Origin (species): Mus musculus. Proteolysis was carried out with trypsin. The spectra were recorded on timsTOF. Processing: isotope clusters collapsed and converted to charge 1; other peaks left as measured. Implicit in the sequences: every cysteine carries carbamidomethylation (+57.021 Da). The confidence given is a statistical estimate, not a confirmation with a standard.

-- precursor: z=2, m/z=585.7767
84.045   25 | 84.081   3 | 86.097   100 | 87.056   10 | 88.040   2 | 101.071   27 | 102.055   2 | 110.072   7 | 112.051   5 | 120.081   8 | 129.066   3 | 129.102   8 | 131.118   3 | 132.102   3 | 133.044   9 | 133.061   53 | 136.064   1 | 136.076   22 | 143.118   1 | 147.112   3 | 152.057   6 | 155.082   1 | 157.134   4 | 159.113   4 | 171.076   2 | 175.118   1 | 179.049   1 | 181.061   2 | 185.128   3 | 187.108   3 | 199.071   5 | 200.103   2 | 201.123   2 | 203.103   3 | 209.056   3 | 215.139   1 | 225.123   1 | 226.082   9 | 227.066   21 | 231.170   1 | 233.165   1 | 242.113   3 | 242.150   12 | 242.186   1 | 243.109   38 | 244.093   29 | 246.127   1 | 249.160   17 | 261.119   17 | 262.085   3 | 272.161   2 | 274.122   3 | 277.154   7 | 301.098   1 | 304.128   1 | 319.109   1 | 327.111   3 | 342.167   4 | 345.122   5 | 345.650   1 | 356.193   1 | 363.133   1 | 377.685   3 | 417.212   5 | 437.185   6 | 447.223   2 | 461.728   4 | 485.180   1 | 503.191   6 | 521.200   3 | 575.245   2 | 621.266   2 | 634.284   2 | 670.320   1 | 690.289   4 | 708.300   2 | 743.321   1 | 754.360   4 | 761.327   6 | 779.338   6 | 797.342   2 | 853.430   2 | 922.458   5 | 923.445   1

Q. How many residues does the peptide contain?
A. Residues: 10.

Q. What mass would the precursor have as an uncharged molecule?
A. Computed: 1169.539 Da. Method: (m/z − 1.00728) × 2.

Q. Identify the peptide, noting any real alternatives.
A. YICTTSAIQN (very strong)

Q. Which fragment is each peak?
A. 84.045 -> immonium Q-NH3; 86.097 -> immonium L/I; 87.056 -> immonium N; 101.071 -> immonium Q; 133.044 -> immonium C(cam); 133.061 -> y1; 136.076 -> immonium Y; 157.134 -> internal AI-CO; 185.128 -> internal AI; 203.103 -> internal TT; 242.150 -> internal IQ; 243.109 -> y2-H2O; 244.093 -> y2-NH3; 246.127 -> internal IC-CO; 249.160 -> a2; 261.119 -> y2; 262.085 -> internal CT; 272.161 -> internal SAI; 274.122 -> internal IC; 277.154 -> b2; 345.122 -> internal CTT-H2O; 356.193 -> y3-H2O; 363.133 -> internal CTT; 437.185 -> b3; 621.266 -> b5-H2O; 708.300 -> b6-H2O; 779.338 -> b7-H2O; 797.342 -> b7

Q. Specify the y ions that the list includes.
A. y1 and y2.

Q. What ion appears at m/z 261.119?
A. m/z 261.119 corresponds to y2, i.e. the last 2 residues (QN), charge 1+.

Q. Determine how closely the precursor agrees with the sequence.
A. That is an error of +0.1 ppm, since the calculated m/z is 585.7766.

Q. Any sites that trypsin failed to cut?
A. Zero.